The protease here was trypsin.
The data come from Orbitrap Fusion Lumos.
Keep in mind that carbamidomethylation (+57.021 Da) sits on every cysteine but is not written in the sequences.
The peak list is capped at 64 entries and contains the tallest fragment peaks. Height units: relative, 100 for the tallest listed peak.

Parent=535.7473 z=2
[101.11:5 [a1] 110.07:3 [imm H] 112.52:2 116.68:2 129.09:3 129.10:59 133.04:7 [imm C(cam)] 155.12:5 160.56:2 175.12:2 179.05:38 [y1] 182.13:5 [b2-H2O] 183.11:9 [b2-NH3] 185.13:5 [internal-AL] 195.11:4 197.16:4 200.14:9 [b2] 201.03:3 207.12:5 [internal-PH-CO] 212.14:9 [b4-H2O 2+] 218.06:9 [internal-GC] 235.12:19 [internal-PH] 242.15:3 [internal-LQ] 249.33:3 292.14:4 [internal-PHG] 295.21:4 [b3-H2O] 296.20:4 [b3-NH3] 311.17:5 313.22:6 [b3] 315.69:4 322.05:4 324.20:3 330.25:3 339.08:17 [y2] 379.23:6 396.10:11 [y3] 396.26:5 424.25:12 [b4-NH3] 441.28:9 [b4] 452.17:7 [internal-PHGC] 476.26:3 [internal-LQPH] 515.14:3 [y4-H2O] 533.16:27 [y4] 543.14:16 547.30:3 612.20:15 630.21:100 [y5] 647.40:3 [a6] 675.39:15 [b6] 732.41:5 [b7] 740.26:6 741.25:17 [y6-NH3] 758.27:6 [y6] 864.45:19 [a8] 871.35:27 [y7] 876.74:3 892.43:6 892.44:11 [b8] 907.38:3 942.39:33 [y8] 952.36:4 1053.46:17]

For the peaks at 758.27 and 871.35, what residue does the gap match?
Taking the difference yields 113.08, in agreement with leucine or isoleucine (L/I), residue mass 113.08.

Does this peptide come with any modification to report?
No, none.

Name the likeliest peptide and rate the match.
KALQPHGCC (0.99)